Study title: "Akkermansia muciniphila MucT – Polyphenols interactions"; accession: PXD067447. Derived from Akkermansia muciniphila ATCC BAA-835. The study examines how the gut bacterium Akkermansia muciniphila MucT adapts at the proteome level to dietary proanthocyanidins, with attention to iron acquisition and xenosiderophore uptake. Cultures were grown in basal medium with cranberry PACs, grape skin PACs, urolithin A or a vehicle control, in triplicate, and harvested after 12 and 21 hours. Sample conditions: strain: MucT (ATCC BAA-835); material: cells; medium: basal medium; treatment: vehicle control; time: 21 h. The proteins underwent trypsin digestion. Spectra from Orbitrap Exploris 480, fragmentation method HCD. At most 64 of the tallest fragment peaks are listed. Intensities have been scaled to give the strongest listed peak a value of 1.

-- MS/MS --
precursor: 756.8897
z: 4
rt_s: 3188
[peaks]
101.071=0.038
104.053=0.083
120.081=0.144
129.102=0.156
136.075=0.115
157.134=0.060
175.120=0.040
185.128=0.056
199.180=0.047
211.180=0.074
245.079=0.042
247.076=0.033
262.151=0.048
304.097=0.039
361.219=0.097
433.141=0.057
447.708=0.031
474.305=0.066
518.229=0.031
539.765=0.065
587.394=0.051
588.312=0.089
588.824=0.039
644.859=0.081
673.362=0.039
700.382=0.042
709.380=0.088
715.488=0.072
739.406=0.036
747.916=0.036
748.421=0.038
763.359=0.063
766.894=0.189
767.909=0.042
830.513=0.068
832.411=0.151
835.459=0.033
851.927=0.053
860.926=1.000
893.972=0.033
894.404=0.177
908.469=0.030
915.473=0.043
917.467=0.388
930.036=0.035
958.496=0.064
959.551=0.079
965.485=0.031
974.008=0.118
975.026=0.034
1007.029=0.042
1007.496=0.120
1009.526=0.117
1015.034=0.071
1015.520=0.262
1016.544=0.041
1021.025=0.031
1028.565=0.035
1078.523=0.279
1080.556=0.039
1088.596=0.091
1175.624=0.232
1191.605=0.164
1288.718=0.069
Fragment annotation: {"y1": 175.120, "y2": 262.151, "y3": 361.219, "y4": 474.305, "y5": 587.394, "y6": 715.488, "y7": 830.513, "y8": 959.551, "y9": 1088.596, "y10": 1175.624, "y10²⁺": 588.312, "y11": 1288.718, "y11²⁺": 644.859, "y12²⁺": 709.380, "y13²⁺": 766.894, "y14²⁺": 832.411, "y15²⁺": 860.926, "y16²⁺": 917.467, "y17²⁺": 974.008, "y18²⁺": 1009.526, "y18³⁺": 673.362, "b6": 763.359, "b7": 894.404, "b7²⁺": 447.708, "b8": 1007.496, "b9": 1078.523, "b9²⁺": 539.765, "b10": 1191.605, "y12-H2O²⁺": 700.382, "y15-H2O²⁺": 851.927, "y16-H2O²⁺": 908.469, "y17-NH3²⁺": 965.485, "IA-CO internal": 157.134, "IA internal": 185.128, "DE internal": 245.079, "DM internal": 247.076, "GMD internal": 304.097, "GMDE internal": 433.141, "Q immonium": 101.071, "M immonium": 104.053, "Y immonium": 136.075}
Suggested sequence: YKDLQDMIAILGMDELSEEDKLIVSR
Assignment confidence: almost certain
Chemical formula: C131H218N32O45S2
Mass error: +3.4 ppm
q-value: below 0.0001
Protein match: ATP synthase subunit beta (atpD, B2UNX4)
Organism: Akkermansia muciniphila
Precursor neutral mass: 3023.530 Da
Order not fixed by the main ion series: Y1-D6